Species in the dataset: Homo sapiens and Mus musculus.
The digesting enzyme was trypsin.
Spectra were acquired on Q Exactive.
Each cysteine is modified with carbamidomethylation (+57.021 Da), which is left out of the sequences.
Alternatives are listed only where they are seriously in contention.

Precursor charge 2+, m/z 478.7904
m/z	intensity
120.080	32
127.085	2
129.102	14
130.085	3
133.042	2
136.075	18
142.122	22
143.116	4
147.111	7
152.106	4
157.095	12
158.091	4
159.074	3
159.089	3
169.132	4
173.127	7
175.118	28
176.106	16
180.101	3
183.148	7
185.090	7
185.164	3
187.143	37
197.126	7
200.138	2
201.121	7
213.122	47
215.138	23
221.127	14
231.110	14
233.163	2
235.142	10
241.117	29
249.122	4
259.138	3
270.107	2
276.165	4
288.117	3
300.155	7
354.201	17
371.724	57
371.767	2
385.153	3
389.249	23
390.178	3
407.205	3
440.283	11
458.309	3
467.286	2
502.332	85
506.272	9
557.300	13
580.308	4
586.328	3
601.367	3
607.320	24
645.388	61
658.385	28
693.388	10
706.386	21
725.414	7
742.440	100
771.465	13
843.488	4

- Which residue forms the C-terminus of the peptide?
  R = arginine.

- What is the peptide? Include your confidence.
  ITPE(me)LLTR, highly likely, 90%

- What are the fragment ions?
  158.091 [y(1)-NH3], 175.118 [y(1)], 187.143 [a(2)], 197.126 [b(2)-H2O], 213.122 [int(PE(me)-CO)], 215.138 [b(2)], 241.117 [int(PE(me))], 259.138 [y(2)-NH3], 276.165 [y(2)], 354.201 [int(PE(me)L)], 371.724 [y(6)²⁺], 389.249 [y(3)], 467.286 [int(PE(me)LL)], 502.332 [y(4)], 645.388 [y(5)], 725.414 [y(6)-NH3], 742.440 [y(6)], 843.488 [y(7)]

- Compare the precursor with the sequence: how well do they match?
  Error in ppm: -4.2 (calculated m/z 478.7924).

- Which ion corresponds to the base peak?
  m/z 742.440 represents y(6), namely the last 6 residues (PELLTR), charge 1+.

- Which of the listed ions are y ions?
  y1, y2, y3, y4, y5, y6 and y7.

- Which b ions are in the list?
  b2.